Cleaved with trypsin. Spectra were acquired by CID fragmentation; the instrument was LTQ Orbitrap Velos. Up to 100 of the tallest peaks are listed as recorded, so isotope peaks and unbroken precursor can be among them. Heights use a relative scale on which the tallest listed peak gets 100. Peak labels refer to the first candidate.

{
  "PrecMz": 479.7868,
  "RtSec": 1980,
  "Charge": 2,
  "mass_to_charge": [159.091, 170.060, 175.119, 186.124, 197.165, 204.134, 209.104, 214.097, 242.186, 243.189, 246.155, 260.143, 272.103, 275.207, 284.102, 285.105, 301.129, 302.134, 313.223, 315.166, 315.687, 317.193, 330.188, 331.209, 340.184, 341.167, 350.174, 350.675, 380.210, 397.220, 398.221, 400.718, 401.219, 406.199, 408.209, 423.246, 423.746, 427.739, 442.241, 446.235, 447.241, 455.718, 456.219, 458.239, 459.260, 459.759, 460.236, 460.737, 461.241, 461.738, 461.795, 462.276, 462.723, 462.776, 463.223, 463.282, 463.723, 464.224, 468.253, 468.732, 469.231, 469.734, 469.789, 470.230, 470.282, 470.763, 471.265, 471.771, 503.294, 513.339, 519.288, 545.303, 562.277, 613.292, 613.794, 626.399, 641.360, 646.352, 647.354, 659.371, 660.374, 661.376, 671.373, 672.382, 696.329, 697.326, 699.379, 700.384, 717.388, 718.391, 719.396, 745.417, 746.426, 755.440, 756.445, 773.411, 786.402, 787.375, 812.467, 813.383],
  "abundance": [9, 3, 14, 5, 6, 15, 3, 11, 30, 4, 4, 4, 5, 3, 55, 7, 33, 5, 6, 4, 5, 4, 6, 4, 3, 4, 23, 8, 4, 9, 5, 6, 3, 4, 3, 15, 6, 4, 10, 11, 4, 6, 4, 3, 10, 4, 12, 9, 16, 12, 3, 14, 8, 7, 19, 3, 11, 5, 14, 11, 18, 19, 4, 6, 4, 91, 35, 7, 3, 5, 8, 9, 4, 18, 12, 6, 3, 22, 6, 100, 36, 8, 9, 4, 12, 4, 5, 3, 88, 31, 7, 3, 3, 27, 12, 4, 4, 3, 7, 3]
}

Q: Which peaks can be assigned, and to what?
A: 175.12 [y1] | 246.16 [y2] | 317.19 [y3] | 446.24 [y4] | 545.30 [y5] | 646.35 [y6] | 717.39 [y7] | 423.25 [y8^2+] | 242.19 [b2] | 313.22 [b3] | 513.34 [b5] | 315.17 [y6-NH3^2+] | 699.38 [y7-H2O] | 243.19 [b2 13C] | 423.75 [y8^2+ 13C] | 447.24 [y4 13C] | 647.35 [y6 13C] | 700.38 [y7-H2O 13C] | 718.39 [y7 13C] | 719.40 [y7 13C2]

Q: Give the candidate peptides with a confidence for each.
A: LKATVEAAR
How sure: very high, 99%